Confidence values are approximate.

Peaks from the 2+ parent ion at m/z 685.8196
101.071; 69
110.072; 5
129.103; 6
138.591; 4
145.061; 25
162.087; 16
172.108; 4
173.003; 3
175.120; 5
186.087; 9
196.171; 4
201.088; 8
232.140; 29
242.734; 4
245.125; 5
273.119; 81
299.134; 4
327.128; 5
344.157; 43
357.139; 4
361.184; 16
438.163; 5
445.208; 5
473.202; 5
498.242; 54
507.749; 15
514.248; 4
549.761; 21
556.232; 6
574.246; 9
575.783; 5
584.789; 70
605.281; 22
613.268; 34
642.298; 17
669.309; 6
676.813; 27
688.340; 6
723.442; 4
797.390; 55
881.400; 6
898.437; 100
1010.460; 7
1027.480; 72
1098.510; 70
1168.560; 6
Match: unassigned
Neutral mass: 1369.625 Da

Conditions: Proteolysis was carried out with trypsin. What were the spectra measured on? Q Exactive.